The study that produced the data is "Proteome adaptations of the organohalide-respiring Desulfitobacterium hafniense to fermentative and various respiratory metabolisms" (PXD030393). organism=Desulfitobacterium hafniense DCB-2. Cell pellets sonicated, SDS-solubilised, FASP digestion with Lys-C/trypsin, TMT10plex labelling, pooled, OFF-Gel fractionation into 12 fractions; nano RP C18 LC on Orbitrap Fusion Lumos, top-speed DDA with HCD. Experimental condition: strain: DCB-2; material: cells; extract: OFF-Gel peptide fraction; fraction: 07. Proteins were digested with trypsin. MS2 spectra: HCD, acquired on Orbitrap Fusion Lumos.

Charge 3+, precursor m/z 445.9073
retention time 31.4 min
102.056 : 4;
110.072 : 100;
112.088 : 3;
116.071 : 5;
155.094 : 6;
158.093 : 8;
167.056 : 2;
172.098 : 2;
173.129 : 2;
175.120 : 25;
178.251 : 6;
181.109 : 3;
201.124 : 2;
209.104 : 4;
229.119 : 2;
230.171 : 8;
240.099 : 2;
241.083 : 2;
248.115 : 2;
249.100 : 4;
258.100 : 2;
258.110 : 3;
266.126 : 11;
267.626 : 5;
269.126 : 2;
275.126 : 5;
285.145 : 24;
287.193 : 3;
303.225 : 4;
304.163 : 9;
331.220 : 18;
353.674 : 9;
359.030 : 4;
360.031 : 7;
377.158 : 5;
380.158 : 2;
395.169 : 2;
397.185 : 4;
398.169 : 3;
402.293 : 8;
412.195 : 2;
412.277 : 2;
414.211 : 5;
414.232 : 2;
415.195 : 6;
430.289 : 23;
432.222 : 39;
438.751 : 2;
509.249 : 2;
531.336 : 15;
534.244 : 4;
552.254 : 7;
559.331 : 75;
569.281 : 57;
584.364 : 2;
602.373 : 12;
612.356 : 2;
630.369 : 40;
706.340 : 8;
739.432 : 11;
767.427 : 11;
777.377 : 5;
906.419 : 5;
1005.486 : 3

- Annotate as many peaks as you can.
  y1 +R 175.12
y2 +E 304.16
y3 +Q 432.22
y4 +H 569.28
y4 2+ 285.15
y5 +H 706.34
y5 2+ 353.67
y6 +A 777.38
y7 +E 906.42
y8 +V 1005.49
b1 +[TMT6plex]-T 331.22
b2 +V 430.29
b3 +E 559.33
b4 +A 630.37
b5 +H 767.43
y1-NH3 158.09
y3-H2O 414.21
y3-NH3 415.20
y4-NH3 552.25
b2-H2O 412.28
b4-H2O 612.36
a1 303.23
a2 402.29
a3 531.34
a4 602.37
a5 739.43
AH-CO internal 181.11
VE-CO internal 201.12
AH internal 209.10
VE internal 229.12
QE-H2O internal 240.10
QE internal 258.11
HQ internal 266.13
HH internal 275.13
HQE-H2O internal 377.16
HQE internal 395.17
imm E 102.06
imm H 110.07
imm R-NH3 112.09
cleaved tag 230.17

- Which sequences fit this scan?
  [TMT6plex]-TVEAHHQER (very strong)

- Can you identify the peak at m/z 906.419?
  Peak at m/z 906.419, assigned y7: the last 7 residues (EAHHQER), charge 1+.

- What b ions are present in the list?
  b1, b2, b3, b4 and b5.

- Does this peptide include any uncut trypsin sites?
  No missed cleavages.

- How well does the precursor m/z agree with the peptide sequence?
  Calc. m/z 445.9037, error +8.0 ppm.